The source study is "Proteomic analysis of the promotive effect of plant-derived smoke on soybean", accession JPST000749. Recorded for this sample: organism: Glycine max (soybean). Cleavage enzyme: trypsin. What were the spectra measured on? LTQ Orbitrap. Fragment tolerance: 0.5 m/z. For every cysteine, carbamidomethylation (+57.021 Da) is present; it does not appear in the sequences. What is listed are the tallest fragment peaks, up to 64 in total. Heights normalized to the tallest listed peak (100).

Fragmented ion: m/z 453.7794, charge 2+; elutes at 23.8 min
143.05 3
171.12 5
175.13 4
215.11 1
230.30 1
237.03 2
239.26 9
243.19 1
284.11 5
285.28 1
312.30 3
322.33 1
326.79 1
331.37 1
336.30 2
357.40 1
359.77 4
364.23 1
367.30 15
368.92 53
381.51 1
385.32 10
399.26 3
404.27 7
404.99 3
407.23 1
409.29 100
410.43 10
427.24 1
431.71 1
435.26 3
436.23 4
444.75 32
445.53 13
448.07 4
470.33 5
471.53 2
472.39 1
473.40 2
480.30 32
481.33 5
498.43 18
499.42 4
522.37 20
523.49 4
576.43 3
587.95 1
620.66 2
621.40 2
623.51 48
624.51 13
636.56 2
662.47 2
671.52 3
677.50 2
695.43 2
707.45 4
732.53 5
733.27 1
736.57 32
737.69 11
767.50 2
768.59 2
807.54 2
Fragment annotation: 175.13 y1 +R, 409.29 y3 +PH, 522.37 y4 +I, 623.51 y5 +T, 736.57 y6 +I, 368.92 y6(2+), 404.27 y7(2+) +A, 171.12 b2 +VA, 385.32 b4 +IT, 498.43 b5 +I, 732.53 b7 +PH, 367.30 b4-H2O, 480.30 b5-H2O, 444.75 precursor-H2O(2+), 410.43 y3 13C, 481.33 b5-H2O 13C, 499.42 b5 13C, 523.49 y4 13C, 624.51 y5 13C, 737.69 y6 13C
Peptide matches:
1. VAITIPHR (99%)
Modifications: none
Formula: C41H71N13O10
Precursor mass error: -0.5 ppm
Matched intensity: 79%
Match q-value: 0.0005
Neutral mass: 905.544 Da
Order not fixed by the main ion series: P6-H7